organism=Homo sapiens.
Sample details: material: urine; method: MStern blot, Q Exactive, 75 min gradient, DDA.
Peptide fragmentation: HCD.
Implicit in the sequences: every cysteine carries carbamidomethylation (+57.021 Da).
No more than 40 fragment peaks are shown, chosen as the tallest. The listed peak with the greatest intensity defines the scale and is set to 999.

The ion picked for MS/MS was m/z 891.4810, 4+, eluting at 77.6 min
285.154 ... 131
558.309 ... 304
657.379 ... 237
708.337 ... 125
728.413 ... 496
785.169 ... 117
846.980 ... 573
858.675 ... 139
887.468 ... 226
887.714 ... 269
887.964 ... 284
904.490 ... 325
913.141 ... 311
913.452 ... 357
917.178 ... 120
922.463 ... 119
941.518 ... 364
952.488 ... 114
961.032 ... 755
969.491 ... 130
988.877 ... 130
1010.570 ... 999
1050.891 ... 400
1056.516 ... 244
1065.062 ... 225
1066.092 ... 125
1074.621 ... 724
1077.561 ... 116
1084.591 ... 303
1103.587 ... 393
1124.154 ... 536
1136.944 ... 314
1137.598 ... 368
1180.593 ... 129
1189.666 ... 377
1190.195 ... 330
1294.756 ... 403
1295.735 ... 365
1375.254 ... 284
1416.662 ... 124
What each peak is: 558.31 -> y4, 657.38 -> y5, 728.41 -> y6, 941.52 -> y8, 846.98 -> y16++, 904.49 -> y17++, 961.03 -> y18++, 1010.57 -> y19++, 1074.62 -> y20++, 1124.15 -> y21++, 1189.67 -> y22++, 1294.76 -> y24++, 1136.94 -> y32+++, 708.34 -> b14++, 969.49 -> b29+++, 1066.09 -> y20-NH3++, 285.15 -> int NVA
Call: GPTGTGESKCPLMVKVLDAVRGSPAINVAVHVFR (highly likely, 90%)
Calculated monoisotopic mass: 3561.8912 Da; Matched intensity: 56%; From protein: Transthyretin (TTR, P02766); Position in protein: 21-54; Organism: Homo sapiens; Order not shown by the fragments: G1-P2, T3-C10, P11-L12, A19-I26, N27-V28, H31-R34